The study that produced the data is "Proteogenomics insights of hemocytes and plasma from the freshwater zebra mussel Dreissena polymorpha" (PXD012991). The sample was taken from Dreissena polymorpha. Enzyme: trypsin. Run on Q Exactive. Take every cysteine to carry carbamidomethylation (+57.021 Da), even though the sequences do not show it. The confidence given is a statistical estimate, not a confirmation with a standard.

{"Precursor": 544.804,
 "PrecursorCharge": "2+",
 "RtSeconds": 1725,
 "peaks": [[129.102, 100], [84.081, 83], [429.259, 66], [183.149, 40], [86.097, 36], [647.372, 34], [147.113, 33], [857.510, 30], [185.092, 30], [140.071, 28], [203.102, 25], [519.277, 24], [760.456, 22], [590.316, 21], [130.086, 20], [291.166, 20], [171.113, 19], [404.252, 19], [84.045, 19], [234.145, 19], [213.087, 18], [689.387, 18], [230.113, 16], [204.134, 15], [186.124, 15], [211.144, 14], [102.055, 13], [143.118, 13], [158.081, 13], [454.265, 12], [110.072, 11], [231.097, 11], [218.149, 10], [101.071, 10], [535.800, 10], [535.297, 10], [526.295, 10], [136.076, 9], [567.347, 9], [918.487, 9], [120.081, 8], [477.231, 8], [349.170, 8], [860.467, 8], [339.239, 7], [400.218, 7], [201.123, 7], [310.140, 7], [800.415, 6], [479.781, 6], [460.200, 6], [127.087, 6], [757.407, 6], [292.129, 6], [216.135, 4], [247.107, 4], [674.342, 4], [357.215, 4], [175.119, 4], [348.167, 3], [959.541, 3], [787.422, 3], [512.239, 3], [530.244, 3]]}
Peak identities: 147.113 (y1); 234.145 (y2); 349.170 (y3); 477.231 (y4); 590.316 (y5); 689.387 (y6); 918.487 (y8); 171.113 (b2); 400.218 (b4); 129.102 (y1-H2O); 130.086 (y1-NH3); 216.135 (y2-H2O); 460.200 (y4-NH3); 800.415 (y7-NH3); 143.118 (a2); 535.800 (parent-H2O(2+)); 84.045 (immonium Q-NH3); 84.081 (immonium K-NH3); 86.097 (immonium L/I); 101.071 (immonium Q)
Putative peptide: VATQVLQDSK 0.98
Elemental formula: C46H81N13O17
Theoretical neutral mass: 1087.5873 Da
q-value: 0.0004
Taxon: Dreissena polymorpha
Observed mass: 1087.593 Da
Order not fixed by the main ion series: V1-A2, T3-Q4
Apparently also in the isolation window: ETPLKDISGK, 2+, precursor 544.30. Ions: 204.134 (y2); 231.097 (b2); 291.166 (y3); 404.252 (y4); 519.277 (y5); 647.372 (y6); 760.456 (y7); 857.510 (y8)